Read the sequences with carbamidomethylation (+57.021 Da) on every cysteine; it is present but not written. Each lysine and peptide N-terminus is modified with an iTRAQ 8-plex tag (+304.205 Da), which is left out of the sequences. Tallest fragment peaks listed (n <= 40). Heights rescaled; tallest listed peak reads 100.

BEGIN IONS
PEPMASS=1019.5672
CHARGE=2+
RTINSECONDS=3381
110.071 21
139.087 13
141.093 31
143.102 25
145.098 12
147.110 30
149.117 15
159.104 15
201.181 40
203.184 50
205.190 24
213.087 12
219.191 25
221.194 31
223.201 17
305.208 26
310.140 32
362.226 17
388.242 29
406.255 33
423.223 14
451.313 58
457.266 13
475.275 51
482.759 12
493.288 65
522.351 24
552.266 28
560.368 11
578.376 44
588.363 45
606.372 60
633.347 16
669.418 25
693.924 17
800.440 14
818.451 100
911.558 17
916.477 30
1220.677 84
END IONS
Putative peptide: TSLPDPPDIEFAK
Chance of being right: 99%
Formula: C79[13C]14H148N20[15N]2O28 | Monoisotopic mass: 2037.1244 Da | Explained intensity: 58% | Backbone bonds with an ion: 7 of 12 | Precursor neutral mass: 2037.120 Da | Termini: one end was not made by the enzyme | Residues the ladder does not order: P4-D5, P6-E10
Fragment assignments: b5 (818.451), y8 (1220.677), b2 (493.288), b3 (606.372), y1 (451.313), b2-H2O (475.275), b3-H2O (588.363), a3 (578.376), b1 (406.255), int(PDP) (310.140), int(PPDIE) (552.266), tag ion (305.208), y3 (669.418), y2 (522.351), b5-H2O (800.440), int(LPDP) (423.223), int(PD) (213.087)

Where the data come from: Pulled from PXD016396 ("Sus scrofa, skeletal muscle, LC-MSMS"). The sample derives from Sus scrofa domesticus. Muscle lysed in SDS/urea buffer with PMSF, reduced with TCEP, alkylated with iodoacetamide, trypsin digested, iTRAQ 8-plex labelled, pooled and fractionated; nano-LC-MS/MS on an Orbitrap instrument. Sample details: run type: fraction series; strain: Duroc x Landrace x Large White crossbred; material: longissimus dorsi skeletal muscle; multiplexed diets: control (1.31% lysine), lysine deficiency (0.83% lysine), lysine rescue, pooled reference; fraction: 12. For digestion, trypsin was used. Recorded with HCD fragmentation (instrument: Orbitrap Fusion).